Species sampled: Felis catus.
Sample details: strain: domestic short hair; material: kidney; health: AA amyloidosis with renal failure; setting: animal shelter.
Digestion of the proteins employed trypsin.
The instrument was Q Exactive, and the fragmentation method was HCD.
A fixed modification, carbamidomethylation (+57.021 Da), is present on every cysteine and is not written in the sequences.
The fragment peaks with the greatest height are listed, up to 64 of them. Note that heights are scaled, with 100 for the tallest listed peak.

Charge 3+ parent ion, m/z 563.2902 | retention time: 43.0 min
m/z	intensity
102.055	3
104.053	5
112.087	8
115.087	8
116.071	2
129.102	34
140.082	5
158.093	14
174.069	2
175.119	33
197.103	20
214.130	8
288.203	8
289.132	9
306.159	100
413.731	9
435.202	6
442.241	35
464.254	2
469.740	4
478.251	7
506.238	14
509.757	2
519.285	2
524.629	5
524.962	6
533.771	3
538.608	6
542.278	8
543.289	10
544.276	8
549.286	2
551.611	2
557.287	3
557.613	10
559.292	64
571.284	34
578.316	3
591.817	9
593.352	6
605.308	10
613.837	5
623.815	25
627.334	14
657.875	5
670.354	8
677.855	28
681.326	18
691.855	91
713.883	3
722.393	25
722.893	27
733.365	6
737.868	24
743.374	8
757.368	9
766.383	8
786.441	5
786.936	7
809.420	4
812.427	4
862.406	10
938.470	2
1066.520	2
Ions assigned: 102.06 Imm-E, 104.05 Imm-M, 112.09 Imm-R-NH3, 158.09 y1-NH3, 175.12 y1, 197.10 b2-NH3, 214.13 b2, 289.13 y2-NH3, 306.16 y2, 413.73 b7^2, 435.20 y3, 442.24 b4, 469.74 b8-NH3^2, 478.25 b8^2, 506.24 y4, 509.76 y8^2, 533.77 b9-NH3^2, 542.28 b9^2, 543.29 a5, 557.29 precursor-H2O^3, 557.61 precursor-NH3^3, 559.29 y9^2, 571.28 b5, 591.82 b10^2, 605.31 y5, 623.82 y10^2, 627.33 b11^2, 670.35 b6, 681.33 y11^2, 691.86 b12^2, 733.37 y6, 737.87 y12^2, 757.37 b13^2, 809.42 b7-NH3, 862.41 y7, 938.47 b8-NH3, 1066.52 b9-NH3
Hits:
1. GRLDEVREQVAEMR (confident, 99%)
Calculated mass: 1686.8472 Da; Intensity explained: 74%; Bond coverage: 12 of 13; Source protein: Apolipoprotein E (NOP53, A0ABI7Y5R7); Neutral mass: 1686.849 Da; Order not shown by the fragments: G1-R2